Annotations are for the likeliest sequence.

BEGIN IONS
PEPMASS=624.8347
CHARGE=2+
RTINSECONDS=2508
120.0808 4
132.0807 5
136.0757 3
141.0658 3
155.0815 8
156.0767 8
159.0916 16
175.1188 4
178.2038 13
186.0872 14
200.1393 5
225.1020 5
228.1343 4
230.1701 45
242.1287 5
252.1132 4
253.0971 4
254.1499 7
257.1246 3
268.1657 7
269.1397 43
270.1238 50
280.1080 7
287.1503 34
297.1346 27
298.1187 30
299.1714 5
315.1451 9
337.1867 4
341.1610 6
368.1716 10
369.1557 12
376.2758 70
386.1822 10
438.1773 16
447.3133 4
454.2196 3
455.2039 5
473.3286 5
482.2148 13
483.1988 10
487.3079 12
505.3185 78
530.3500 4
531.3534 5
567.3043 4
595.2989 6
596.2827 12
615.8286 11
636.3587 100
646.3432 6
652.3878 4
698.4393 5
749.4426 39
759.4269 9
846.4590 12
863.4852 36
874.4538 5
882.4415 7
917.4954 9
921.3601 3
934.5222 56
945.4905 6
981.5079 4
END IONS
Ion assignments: 376.2758 y1; 505.3185 y2; 636.3587 y3; 749.4426 y4; 863.4852 y5; 934.5222 y6; 315.1451 b2; 386.1822 b3; 487.3079 y2-H2O; 846.4590 y5-NH3; 917.4954 y6-NH3; 297.1346 b2-H2O; 298.1187 b2-NH3; 368.1716 b3-H2O; 369.1557 b3-NH3; 482.2148 b4-H2O; 483.1988 b4-NH3; 595.2989 b5-H2O; 596.2827 b5-NH3; 287.1503 a2; 615.8286 parent-H2O^2; 186.0872 AN internal; 200.1393 NL-CO internal; 228.1343 NL internal; 299.1714 ANL internal; 159.0916 W immonium; 230.1701 whole tag
Proposed peptide: QWANLMEK[TMT6plex]
Match confidence: very high
PTMs: a TMT 6/10/11-plex tag on K8 | Calculated monoisotopic mass: 1247.6535 Da | Matched intensity: 70% | Bond coverage: 6 of 7 | From protein: Apolipoprotein E (Apoe, P08226) | Location: 285-292 | Organism: Mus musculus

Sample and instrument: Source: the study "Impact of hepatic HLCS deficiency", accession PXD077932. The sample material stems from Mus musculus. Proteins were subjected to digestion with trypsin. MS instrument: Orbitrap Fusion Lumos | fragmentation: HCD.